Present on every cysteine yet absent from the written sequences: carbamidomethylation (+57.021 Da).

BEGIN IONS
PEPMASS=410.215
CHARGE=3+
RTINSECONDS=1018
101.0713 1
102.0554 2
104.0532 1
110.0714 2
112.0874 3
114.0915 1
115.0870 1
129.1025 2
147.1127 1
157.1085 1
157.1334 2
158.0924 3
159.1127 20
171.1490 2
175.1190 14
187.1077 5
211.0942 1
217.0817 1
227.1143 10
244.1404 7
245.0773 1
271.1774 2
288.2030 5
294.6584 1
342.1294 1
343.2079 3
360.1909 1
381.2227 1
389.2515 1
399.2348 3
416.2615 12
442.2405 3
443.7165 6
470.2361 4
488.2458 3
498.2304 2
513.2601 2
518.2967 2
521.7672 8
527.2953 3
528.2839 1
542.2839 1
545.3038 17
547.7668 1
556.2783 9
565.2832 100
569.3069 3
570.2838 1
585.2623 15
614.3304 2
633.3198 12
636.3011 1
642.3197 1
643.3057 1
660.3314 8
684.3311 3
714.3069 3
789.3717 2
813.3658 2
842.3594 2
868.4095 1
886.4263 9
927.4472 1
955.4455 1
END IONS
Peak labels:
y1 +R 175.12
y2 +L 288.20
y3 +Q 416.26
y4 +E 545.30
y5 +N(+0.98) 660.33
y6 +E 789.37
y7 +P 886.43
y7^2 443.72
y8^2 +R 521.77
y9^2 +S 565.28
b2 +VS 187.11
b3 +R 343.21
b5 +PE 569.31
b6 +N(+0.98) 684.33
b7 +E 813.37
y1-H2O 157.11
y1-NH3 158.09
y2-NH3 271.18
y3-NH3 399.23
y4-H2O 527.30
y5-H2O 642.32
y5-NH3 643.31
y7-H2O 868.41
y9-H2O^2 556.28
a2 159.11
int(EN(+0.98)-CO) 217.08
int(SR) 244.14
int(EN(+0.98)) 245.08
int(PEN(+0.98)) 342.13
int(SRPE) 470.24
int(RPEN(+0.98)) 498.23
Q immonium 101.07
E immonium 102.06
R-NH3 immonium 112.09
ID: VSRPEN(+0.98)EQLR
How sure: very strong
Modifications: deamidation on N6
Formula: C50H85N17O19
Intensity explained: 76%
Cleavages seen: 9 of 9
Protein match: Protein LSM14 homolog A (LSM14A, Q8ND56)
Protein's organism: Homo sapiens
Precursor neutral mass: 1227.623 Da

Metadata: The sample derives from Homo sapiens. The study examines how the apoptosis signal-regulating kinase (ASK1, ASK2, ASK3) signalosome assembles and what its stoichiometry is in human cells under stress from the lipid electrophile 4-hydroxynonenal (HNE). Tagged and endogenous ASK proteins were immunoprecipitated from cells treated with HNE or ethanol vehicle, with control pull-downs and ASK1 siRNA knockdown, then analysed by targeted mass spectrometry with calibration curves. Complexes were also separated by size exclusion chromatography. Recorded for this sample: tag: FLAG. Protein cleavage by trypsin. Tandem mass spectra were obtained by HCD.